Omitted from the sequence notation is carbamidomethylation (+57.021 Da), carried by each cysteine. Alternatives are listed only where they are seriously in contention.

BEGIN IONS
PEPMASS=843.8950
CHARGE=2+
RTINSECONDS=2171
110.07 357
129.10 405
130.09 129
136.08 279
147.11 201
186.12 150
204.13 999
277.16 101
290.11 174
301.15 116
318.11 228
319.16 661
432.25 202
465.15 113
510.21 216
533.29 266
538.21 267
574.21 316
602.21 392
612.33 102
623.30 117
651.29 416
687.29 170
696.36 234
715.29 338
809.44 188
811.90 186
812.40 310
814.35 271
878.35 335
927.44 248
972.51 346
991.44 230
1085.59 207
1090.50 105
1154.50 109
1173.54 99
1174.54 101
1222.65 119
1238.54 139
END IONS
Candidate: D[-18.0106]GYM[+15.9949]HLYLYTIDGK [probable]
Modifications: dehydration on D1 and oxidation on M4; Chemical formula: C78H111N17O23S; Calculated mass: 1685.7759 Da; Explained intensity: 92%; Backbone bonds with an ion: 11 of 13; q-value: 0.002; Measured neutral mass: 1685.775 Da; Residues the ladder does not order: D1-Y3
Annotated peaks: y1 147.11, y2 204.13, y3 319.16, y4 432.25, y5 533.29, y6 696.36, y7 809.44, y8 972.51, y9 1085.59, y10 1222.65, b3 318.11, b4 465.15, b5 602.21, b6 715.29, b7 878.35, b8 991.44, b9 1154.50, y1-H2O 129.10, y1-NH3 130.09, y2-H2O 186.12, y3-H2O 301.15, b5-CH4SO 538.21, b6-CH4SO 651.29, b7-CH4SO 814.35, b8-CH4SO 927.44, b9-CH4SO 1090.50, a3 290.11, a5 574.21, a6 687.29, prec-CH4SO++ 811.90, int LY 277.16, immonium H 110.07, immonium Y 136.08, prec-CH4SO++ isotope 812.40

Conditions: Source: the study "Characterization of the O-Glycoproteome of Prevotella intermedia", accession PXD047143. The sample was sourced from Prevotella intermedia ATCC 25611 = DSM 20706. Recorded for this sample: strain: ATCC 25611. The protein sample was treated with trypsin for digestion. For these measurements the instrument was Orbitrap Fusion Lumos.